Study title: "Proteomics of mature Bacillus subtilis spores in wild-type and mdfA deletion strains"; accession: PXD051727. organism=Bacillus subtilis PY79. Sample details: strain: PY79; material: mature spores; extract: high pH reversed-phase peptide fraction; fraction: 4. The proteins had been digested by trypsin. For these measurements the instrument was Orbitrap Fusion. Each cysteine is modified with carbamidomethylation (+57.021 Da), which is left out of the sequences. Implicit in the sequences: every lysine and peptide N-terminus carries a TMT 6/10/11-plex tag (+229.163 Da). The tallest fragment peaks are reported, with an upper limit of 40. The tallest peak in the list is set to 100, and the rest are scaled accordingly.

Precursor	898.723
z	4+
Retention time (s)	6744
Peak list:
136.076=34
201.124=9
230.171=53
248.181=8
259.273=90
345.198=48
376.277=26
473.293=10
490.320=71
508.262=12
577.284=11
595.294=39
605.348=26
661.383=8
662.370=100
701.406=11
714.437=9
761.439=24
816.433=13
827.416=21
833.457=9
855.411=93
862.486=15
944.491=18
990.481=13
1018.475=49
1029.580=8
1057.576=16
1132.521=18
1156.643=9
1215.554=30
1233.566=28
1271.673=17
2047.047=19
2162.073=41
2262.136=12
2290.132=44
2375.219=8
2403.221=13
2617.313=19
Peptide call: N(deam)YSPYYNTIDDLKDQIVDLTVGN(deam)NK (very high, 99%)
Elemental formula: C152[13C]12H254N33[15N]3O53 | Intensity explained: 82% | Bonds covered: 18 of 24 | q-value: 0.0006 | Protein match: Keratin, type I cytoskeletal 9 (KRT9, P35527) | Precursor neutral mass: 3590.863 Da
Fragment annotation: 376.277 (y1), 490.320 (y2), 605.348 (y3), 662.370 (y4), 761.439 (y5), 862.486 (y6), 345.198 (b1), 508.262 (b2), 595.294 (b3), 855.411 (b5), 1018.475 (b6), 1132.521 (b7), 1233.566 (b8), 2047.047 (b13), 2162.073 (b14), 2290.132 (b15), 2403.221 (b16), 2617.313 (b18), 473.293 (y2-NH3), 577.284 (b3-H2O), 1215.554 (b8-H2O), 827.416 (a5), 990.481 (a6), 2262.136 (a15), 2375.219 (a16), 201.124 (internal TV), 701.406 (internal DDLK), 714.437 (internal LKDQ), 136.076 (Y immonium), 230.171 (intact tag)